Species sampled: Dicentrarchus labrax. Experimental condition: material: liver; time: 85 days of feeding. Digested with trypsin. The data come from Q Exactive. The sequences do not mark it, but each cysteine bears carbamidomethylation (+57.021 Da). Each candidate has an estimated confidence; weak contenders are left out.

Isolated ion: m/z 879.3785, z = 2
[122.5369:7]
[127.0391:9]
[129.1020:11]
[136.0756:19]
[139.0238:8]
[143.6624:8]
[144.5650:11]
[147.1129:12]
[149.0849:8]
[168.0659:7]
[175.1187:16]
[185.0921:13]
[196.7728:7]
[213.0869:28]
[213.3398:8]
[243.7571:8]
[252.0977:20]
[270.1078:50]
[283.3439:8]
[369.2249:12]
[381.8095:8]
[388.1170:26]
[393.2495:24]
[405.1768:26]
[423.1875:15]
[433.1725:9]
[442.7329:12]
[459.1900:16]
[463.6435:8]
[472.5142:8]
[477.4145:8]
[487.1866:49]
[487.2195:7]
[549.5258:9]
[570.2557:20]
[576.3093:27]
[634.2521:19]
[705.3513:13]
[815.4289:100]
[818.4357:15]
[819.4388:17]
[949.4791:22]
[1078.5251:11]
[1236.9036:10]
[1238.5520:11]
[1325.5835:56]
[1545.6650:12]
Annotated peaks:
immonium Y: 136.0756
y1: 175.1187
a2: 185.0921
b2: 213.0869
b3-H2O: 252.0977
b3: 270.1078
a4: 405.1768
b4: 433.1725
y5: 576.3093
y6: 705.3513
y7: 818.4357
y8: 949.4791
y9: 1078.5251
y10: 1238.5520
y11: 1325.5835
y13: 1545.6650
Suggested sequence: DPGYSCEMLESSVQR
Confidence in the match: confident, 99%
Elemental formula: C71H112N20O28S2
Calculated mass: 1756.7396 Da
Precursor mass error: +1.6 ppm
Share of listed intensity explained: 42%
Bond coverage: 10 of 14
Observed mass: 1756.742 Da